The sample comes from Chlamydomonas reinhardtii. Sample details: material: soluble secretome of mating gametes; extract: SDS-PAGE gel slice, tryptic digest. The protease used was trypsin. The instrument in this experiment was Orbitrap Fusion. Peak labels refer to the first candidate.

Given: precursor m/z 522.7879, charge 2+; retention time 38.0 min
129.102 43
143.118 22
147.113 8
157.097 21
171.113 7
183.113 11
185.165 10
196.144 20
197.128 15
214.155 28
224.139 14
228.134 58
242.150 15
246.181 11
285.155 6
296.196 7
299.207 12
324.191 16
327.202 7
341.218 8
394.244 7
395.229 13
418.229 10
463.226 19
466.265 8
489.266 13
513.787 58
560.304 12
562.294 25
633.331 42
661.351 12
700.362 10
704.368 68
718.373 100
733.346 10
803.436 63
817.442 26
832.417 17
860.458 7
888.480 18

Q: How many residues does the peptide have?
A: Number of residues: 12.

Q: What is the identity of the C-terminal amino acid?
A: Lysine [K].

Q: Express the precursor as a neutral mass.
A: 1043.561 Da, from (m/z − 1.00728) × 2.

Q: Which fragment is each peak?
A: 147.11 = y1 +K | 246.18 = y2 +V | 418.23 = y4 +GD | 489.27 = y5 +A | 560.30 = y6 +A | 661.35 = y7 +T | 718.37 = y8 +G | 817.44 = y9 +V | 888.48 = y10 +A | 157.10 = b2 +GV | 228.13 = b3 +A | 327.20 = b4 +V | 700.36 = y8-H2O | 129.10 = a2 | 299.21 = a4 | 513.79 = prec-H2O^2 | 143.12 = internal-VA-CO | 171.11 = internal-VA

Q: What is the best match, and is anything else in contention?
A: GVAVGTAAGDVK 0.99
Looks chimeric with: QLVAAVNSSR/2 at m/z 522.79, with 242.15 = b2 | 341.22 = b3 | 463.23 = y4 | 562.29 = y5 | 633.33 = y6 | 704.37 = y7 | 803.44 = y8